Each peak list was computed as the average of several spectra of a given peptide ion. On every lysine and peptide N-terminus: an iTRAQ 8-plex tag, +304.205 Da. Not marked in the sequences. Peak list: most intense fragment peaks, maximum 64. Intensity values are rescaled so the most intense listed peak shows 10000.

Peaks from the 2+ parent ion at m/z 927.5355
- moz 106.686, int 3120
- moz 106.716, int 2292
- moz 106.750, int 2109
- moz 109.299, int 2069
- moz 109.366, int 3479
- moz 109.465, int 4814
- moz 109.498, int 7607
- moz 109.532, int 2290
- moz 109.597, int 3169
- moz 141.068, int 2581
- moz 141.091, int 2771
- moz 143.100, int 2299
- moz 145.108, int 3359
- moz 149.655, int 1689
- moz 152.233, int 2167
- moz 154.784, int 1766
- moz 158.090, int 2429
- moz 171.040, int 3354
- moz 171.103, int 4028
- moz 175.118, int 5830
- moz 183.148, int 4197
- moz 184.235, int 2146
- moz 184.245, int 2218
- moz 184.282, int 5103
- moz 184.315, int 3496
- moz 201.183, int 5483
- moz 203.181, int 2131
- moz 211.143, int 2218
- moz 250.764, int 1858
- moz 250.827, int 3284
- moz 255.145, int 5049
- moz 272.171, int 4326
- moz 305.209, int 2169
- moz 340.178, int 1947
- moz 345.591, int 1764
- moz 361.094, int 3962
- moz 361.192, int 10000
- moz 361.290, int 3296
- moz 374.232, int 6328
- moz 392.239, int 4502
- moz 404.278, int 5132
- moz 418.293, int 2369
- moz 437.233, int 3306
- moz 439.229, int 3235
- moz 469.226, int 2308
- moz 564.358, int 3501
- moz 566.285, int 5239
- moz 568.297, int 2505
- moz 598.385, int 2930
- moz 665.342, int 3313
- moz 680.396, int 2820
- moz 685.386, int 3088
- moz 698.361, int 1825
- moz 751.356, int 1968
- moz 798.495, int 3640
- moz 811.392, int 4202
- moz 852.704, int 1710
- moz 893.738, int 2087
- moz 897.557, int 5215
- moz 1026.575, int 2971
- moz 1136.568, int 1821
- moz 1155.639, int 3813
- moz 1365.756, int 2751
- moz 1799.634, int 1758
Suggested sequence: SPPIEEVISAGVVPR, secure, 99%
Modifications: only the fixed ones
Molecular formula: C76[13C]7H140N21[15N]O25
Theoretical neutral mass: 1853.0565 Da
Bond coverage: 10 of 14
Species: Arabidopsis thaliana
Order not fixed by the main ion series: P3-I4, A10-V13
Peaks accounted for:
175.118 y1
272.171 y2
598.385 y6
685.386 y7
798.495 y8
897.557 y9
1026.575 y10
1155.639 y11
1365.756 y13
392.239 b1
158.090 y1-NH3
255.145 y2-NH3
437.233 internal-PPIE
469.226 internal-PIEE
566.285 internal-PPIEE
568.297 internal-PIEEV
665.342 internal-PPIEEV
305.209 tag ion

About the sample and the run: Taxonomy: Arabidopsis thaliana. Fragmented by HCD.